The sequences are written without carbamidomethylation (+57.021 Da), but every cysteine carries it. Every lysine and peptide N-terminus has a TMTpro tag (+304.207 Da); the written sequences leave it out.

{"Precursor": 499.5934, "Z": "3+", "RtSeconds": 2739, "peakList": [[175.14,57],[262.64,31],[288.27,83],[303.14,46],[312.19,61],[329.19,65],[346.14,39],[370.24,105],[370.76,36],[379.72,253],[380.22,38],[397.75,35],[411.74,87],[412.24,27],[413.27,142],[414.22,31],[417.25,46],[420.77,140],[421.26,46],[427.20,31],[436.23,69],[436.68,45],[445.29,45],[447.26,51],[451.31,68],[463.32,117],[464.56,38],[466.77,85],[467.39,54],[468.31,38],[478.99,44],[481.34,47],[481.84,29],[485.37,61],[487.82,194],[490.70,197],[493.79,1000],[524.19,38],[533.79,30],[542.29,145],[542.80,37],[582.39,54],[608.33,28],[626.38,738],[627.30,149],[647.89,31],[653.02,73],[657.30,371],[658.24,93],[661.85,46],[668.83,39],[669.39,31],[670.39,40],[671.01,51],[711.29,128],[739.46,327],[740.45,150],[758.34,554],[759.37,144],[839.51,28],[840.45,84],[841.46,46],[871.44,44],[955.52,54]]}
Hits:
1. GTYLTDETHR 0.99
Modified residues: only the fixed ones | Calculated monoisotopic mass: 1495.7592 Da | Explained intensity: 73% | Backbone bonds with an ion: 8 of 9 | Source protein: Membrane cofactor protein (CD46, P15529) | Protein positions: 376-385
Fragment ions: {"175.14": "y1", "312.19": "y2", "413.27": "y3", "542.29": "y4", "657.30": "y5", "329.19": "y5++", "758.34": "y6", "379.72": "y6++", "871.44": "y7", "436.23": "y7++", "463.32": "b2", "626.38": "b3", "739.46": "b4", "370.24": "b4++", "840.45": "b5", "420.77": "b5++", "955.52": "b6", "542.80": "b7++", "661.85": "b9++", "445.29": "b2-H2O", "608.33": "b3-H2O", "411.74": "b5-H2O++", "493.79": "parent-H2O+++", "414.22": "y3 iso1", "627.30": "b3 iso1", "658.24": "y5 iso1", "740.45": "b4 iso1", "759.37": "y6 iso1", "841.46": "b5 iso1"}

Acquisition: The biological source of the sample is Homo sapiens. Recorded for this sample: material: cultured cells; extract: OOPS interface (RNA-bound proteins); mixed conditions: mesothelioma patient-derived cell lines 7T, 8T, 13T and healthy primary control cells. Digestion protease: trypsin. Fragment spectra were generated by CID and measured on Orbitrap Fusion Lumos. Fragments were measured at unit resolution, so match them within 0.5 m/z.